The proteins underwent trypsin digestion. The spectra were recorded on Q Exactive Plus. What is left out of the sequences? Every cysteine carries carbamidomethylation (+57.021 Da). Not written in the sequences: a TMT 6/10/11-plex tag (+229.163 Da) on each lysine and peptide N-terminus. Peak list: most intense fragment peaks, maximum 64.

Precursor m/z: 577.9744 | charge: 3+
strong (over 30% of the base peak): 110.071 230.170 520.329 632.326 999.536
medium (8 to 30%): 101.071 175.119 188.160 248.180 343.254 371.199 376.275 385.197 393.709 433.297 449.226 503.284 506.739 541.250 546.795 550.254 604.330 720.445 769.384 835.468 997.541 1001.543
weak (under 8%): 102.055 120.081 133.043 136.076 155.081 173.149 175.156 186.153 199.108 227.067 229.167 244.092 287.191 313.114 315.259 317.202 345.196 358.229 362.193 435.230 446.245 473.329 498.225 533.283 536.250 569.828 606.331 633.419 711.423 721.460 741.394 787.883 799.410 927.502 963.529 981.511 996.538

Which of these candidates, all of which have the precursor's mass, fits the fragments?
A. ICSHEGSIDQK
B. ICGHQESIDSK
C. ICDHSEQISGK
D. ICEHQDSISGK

Best fit: D

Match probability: 0.99
Fragment annotation:
* 376.275 = y1
* 433.297 = y2
* 520.329 = y3
* 633.419 = y4
* 720.445 = y5
* 835.468 = y6
* 963.529 = y7
* 343.254 = b1
* 503.284 = b2
* 632.326 = b3
* 769.384 = b4
* 385.197 = b4^2+
* 449.226 = b5^2+
* 506.739 = b6^2+
* 550.254 = b7^2+
* 498.225 = b6-NH3^2+
* 541.250 = b7-H2O^2+
* 315.259 = a1
* 604.330 = a3
* 741.394 = a4
* 244.092 = QD internal
* 101.071 = immonium Q
* 102.055 = immonium E
* 110.071 = immonium H
* 133.043 = immonium C(cam)
* 230.170 = intact tag